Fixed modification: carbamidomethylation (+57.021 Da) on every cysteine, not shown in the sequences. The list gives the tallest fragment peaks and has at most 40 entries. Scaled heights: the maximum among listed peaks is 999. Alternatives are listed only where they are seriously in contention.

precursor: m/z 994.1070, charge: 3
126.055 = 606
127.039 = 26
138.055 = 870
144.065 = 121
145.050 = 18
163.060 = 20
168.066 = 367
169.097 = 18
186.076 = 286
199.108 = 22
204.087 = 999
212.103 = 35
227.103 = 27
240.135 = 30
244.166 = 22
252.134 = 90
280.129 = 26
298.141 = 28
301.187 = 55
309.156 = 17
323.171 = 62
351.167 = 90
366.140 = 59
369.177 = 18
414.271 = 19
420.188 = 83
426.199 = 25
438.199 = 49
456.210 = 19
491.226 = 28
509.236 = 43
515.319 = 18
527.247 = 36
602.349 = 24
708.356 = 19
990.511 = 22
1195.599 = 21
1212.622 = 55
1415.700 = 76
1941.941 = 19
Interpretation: unidentified
Measured neutral mass: 2979.299 Da

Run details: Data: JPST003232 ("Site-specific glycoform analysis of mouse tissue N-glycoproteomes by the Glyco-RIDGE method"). Sample source (organism): Mus musculus. The study maps site-specific N-glycoforms across six mouse tissues (kidney, liver, pancreas, spleen, stomach, testis) to compare glycan heterogeneity between tissues. It uses an MS1-based glycopeptide detection method (Glyco-RIDGE). Glycopeptides were desialylated and some were fractionated on reversed-phase (ODS) before LC-MS. Tissue proteins digested, glycopeptides enriched and desialylated (sialidase), optionally fractionated on ODS; analysed on monolithic column nanoLC with LTQ Orbitrap Velos, data-dependent HCD. Sample details: material: pancreas. For digestion, trypsin was used. The experiment used LTQ Orbitrap Velos as its mass spectrometer.